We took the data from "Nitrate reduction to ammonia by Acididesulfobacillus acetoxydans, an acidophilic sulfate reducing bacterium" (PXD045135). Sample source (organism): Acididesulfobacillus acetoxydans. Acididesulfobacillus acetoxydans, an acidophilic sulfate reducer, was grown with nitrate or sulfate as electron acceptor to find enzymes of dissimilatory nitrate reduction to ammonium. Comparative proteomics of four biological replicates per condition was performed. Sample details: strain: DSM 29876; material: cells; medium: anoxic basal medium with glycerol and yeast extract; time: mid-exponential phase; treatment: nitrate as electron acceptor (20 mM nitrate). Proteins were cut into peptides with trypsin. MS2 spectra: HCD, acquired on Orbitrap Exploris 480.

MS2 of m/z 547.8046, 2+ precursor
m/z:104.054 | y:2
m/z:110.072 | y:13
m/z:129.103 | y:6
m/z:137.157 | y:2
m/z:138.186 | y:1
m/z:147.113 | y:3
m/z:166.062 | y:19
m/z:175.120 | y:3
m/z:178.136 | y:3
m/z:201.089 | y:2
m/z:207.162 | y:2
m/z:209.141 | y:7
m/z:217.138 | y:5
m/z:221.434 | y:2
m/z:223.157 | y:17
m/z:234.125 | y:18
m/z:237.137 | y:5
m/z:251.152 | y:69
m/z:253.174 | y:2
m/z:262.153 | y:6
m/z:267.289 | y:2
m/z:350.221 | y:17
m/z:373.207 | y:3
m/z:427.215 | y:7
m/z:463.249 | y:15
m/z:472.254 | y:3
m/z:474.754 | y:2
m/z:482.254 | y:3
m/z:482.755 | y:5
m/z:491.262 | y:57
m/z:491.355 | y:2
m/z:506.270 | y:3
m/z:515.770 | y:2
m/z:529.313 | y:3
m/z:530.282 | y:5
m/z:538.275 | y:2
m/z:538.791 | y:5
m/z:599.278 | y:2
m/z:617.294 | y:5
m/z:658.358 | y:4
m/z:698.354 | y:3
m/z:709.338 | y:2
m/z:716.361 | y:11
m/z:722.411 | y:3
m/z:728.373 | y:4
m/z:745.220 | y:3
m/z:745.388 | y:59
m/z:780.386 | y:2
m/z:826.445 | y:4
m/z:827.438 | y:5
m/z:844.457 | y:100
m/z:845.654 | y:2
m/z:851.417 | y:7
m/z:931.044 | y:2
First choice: LHVSERPEK (99%)
Modifications: none
Formula: C47H79N15O15
Calculated monoisotopic mass: 1093.5880 Da
Backbone bonds with an ion: 7 of 8
Source protein: Maebl (DEACI_1944, A0A8S0WQ07)
Residues: 153-161
Stretches of unproven order: P7-E8
Assigned peaks: 110.072 Imm-H, 129.103 y1-H2O+, 147.113 y1+, 209.141 internal HV-CO, 223.157 a2+, 237.137 internal HV, 251.152 b2+, 350.221 b3+, 373.207 y3+, 472.254 internal VSER, 474.754 b8++, 482.254 y8-H2O++, 491.262 y8++, 529.313 y4+, 658.358 y5+, 745.388 y6+, 826.445 y7-H2O+, 827.438 y7-NH3+, 844.457 y7+